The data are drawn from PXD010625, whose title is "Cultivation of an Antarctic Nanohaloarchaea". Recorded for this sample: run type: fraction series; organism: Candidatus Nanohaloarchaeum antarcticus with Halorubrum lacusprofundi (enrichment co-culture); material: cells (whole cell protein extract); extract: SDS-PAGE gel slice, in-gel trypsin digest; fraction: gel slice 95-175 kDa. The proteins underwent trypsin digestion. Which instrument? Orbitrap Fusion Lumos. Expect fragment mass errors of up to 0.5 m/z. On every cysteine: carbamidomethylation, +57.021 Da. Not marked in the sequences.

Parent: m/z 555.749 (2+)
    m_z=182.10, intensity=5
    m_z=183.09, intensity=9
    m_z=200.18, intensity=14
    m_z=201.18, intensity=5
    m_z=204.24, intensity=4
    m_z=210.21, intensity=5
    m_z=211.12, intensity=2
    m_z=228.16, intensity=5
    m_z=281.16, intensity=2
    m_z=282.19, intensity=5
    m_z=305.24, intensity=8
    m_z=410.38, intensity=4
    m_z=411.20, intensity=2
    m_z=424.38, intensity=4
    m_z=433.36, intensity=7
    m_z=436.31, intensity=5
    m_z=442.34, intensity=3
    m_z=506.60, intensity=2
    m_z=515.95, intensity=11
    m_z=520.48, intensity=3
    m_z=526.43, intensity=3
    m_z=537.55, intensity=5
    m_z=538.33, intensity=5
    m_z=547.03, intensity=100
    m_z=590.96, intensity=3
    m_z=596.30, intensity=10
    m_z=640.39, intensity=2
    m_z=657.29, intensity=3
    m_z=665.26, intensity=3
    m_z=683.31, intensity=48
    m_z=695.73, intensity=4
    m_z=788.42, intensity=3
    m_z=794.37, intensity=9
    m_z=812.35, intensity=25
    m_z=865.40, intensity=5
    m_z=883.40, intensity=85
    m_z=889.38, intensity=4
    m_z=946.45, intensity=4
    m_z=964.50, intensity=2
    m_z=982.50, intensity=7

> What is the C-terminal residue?
K (lysine).

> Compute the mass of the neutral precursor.
First m/z − 1.00728, then × 2: 1109.483 Da.

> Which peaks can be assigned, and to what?
ion	m/z
y2	204.24
y3	305.24
y4	436.31
y5	596.30
y6	683.31
y7	812.35
y8	883.40
y8^2	442.34
y9	982.50
b2	228.16
y6-H2O	665.26
y7-H2O	794.37
y8-H2O	865.40
b2-H2O	210.21
b3-H2O	281.16
b3-NH3	282.19
b4-H2O	410.38
b6-H2O	657.29
b7-H2O	788.42
b8-H2O	889.38
b9-H2O	946.45
a2	200.18
p-H2O^2	547.03

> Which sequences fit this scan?
* QVAESCMTGK 0.99

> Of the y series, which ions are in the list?
y2, y3, y4, y5, y6, y7, y8 and y9.

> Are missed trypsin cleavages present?
No site was missed.

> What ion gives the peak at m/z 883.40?
m/z 883.40: y8, the last 8 residues (AESCMTGK), charge 1+.

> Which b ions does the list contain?
b2.